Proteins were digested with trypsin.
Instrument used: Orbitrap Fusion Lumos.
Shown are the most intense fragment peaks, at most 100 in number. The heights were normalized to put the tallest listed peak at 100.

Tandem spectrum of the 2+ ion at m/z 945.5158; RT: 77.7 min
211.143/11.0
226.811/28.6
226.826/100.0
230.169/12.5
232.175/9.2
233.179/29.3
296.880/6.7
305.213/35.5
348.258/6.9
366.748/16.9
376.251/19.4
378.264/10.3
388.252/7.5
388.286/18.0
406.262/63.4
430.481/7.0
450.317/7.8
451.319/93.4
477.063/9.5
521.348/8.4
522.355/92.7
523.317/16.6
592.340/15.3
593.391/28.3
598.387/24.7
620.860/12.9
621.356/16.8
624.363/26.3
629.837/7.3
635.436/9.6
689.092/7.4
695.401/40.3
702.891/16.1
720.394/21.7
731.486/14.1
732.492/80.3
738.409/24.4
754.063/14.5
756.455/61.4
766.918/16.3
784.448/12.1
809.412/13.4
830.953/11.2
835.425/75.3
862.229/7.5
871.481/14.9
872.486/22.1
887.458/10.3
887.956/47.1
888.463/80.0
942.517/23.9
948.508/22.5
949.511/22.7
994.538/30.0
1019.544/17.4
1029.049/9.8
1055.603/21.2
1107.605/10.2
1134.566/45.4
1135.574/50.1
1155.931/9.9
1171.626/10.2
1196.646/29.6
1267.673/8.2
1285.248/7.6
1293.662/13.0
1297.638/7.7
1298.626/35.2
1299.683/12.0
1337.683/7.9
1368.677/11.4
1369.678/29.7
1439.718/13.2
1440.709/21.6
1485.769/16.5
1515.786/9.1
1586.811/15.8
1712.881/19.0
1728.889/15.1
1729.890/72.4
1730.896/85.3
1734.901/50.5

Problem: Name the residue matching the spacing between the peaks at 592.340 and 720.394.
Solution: A gap of 128.054 fits glutamine (Q), residue mass 128.059.

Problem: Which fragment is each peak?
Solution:
- y1, 451.32
- y2, 522.36
- y3, 593.39
- y4, 756.46
- y5, 871.48
- y6, 942.52
- y7, 1055.60
- b1, 406.26
- b2, 592.34
- b3, 720.39
- b4, 835.43
- b5, 948.51
- b6, 1019.54
- b7, 1134.57
- b8, 1297.64
- b9, 1368.68
- b10, 1439.72
- a1, 378.26
- whole tag, 305.21
- b5+i, 949.51
- b7+i, 1135.57
- b10+i, 1440.71

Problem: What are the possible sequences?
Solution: {"[+304.2071]-TWQDLADYAAK[+304.2071]": 0.99}

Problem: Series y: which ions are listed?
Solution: y1, y2, y3, y4, y5, y6 and y7.

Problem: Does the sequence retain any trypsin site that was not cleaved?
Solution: Missed sites: 0.